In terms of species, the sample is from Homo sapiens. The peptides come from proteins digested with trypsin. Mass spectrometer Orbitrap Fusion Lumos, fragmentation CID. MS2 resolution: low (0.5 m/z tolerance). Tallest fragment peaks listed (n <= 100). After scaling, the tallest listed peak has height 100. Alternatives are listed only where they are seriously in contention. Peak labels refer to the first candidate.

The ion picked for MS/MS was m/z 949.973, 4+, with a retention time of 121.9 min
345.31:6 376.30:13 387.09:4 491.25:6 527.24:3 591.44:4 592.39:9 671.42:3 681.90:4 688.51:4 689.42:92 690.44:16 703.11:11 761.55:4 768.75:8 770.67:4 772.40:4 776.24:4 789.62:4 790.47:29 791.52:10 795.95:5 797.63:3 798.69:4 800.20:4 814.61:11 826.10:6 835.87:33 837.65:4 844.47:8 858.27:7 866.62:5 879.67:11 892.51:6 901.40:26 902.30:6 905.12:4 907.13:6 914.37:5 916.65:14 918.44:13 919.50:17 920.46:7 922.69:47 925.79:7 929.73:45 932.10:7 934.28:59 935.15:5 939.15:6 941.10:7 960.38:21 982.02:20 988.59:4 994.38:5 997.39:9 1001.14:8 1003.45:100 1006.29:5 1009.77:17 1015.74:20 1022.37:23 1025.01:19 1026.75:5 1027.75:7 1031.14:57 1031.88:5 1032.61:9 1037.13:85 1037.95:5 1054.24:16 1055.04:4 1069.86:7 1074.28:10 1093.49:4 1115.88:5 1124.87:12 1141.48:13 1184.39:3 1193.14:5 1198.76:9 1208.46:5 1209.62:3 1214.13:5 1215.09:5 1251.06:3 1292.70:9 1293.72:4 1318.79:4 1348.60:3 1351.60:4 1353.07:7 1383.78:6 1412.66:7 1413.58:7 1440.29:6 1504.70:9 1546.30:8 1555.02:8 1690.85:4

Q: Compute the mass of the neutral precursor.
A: Applying (m/z − 1.00728) × 4 yields 3795.863 Da.

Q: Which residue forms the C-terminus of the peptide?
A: Lysine, i.e. K.

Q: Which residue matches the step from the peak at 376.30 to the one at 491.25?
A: The gap is 114.95, which matches aspartate (D), residue mass 115.03.

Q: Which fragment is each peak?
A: b22+++ (1003.45), y4 (689.42), b23+++ (1037.13), b20+++ (922.69), b18+++ (835.87), y5 (790.47), y6-H2O (901.40), b21+++ (960.38), y14-H2O++ or y7-NH3 (1015.74), y14++ (1025.01), y6 (919.50), y4 M+1 (690.44), b14++ (1054.24), y1 (376.30), b26+++ (1141.48), y16++ (1124.87), b19+++ (879.67), b14+++ (703.11), y5 M+1 (791.52), y15++ (1074.28), y9 (1292.70), y3 (592.39), y7 (1032.61), b22++ (1504.70), b16+++ (768.75), b10 (1412.66), y6 M+1 (920.46), b10 M+1 (1413.58), y2 (491.25), y6-H2O M+1 (902.30), y17++ (1193.14), b6 (994.38), b3 (591.44), y9 M+1 (1293.72), b7 (1093.49), y5-H2O (772.40), y13 (1690.85), b19++ (1318.79), y4-H2O (671.42)

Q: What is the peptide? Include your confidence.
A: {"[TMT6plex]-M[Oxidation]VDENC[Carbamidomethyl]VGFDHTVK[TMT6plex]PVSDMELETPTDK[TMT6plex]": 0.99}

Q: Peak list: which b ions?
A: b3, b6, b7, b10, b14, b16, b18, b19, b20, b21, b22, b23 and b26.